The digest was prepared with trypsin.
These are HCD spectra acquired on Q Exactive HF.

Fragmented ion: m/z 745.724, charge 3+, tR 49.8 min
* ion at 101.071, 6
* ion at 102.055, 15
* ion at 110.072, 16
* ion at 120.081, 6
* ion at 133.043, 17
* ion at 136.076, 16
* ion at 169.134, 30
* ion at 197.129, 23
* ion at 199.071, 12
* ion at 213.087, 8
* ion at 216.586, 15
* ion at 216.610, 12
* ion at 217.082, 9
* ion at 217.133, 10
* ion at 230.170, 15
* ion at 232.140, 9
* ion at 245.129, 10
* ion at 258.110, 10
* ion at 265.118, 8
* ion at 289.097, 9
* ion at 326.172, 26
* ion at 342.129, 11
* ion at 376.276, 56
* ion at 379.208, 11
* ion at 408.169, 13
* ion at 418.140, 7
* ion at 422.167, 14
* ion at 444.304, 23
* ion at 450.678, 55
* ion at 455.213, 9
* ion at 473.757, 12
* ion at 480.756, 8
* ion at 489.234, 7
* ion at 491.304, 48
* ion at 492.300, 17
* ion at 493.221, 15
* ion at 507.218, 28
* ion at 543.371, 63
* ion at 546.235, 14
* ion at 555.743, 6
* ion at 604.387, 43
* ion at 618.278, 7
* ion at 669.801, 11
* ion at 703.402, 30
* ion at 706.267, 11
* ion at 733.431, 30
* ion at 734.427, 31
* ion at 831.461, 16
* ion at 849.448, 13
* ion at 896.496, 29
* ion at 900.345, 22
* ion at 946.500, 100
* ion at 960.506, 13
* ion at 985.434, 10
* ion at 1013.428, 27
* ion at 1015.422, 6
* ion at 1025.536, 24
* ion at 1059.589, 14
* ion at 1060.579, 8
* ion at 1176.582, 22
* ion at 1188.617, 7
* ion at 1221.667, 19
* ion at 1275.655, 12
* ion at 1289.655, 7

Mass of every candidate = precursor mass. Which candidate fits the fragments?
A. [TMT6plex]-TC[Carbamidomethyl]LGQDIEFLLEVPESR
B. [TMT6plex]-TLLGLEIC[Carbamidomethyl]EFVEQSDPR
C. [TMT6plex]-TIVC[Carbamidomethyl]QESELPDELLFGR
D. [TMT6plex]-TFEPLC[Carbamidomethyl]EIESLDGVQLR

C, namely [TMT6plex]-TIVC[Carbamidomethyl]QESELPDELLFGR. b and y ions with a match: 0 for A, 2 for B, 17 for C and 0 for D.

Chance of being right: 0.99
Assignments: 101.071 (imm Q), 102.055 (imm E), 120.081 (imm F), 133.043 (imm C(cam)), 230.170 (cleaved tag), 232.140 (y2+), 326.172 (int LPD), 342.129 (int PDE), 379.208 (y3+), 418.140 (int C[Carbamidomethyl]QE), 444.304 (b2+), 455.213 (int ELPD), 473.757 (y8++), 492.300 (y4+), 543.371 (b3+), 703.402 (b4+), 734.427 (y6+), 831.461 (b5+), 849.448 (y7+), 946.500 (y8+), 960.506 (b6+), 1059.589 (y9+), 1176.582 (b8+), 1188.617 (y10+), 1275.655 (y11+), 1289.655 (b9+)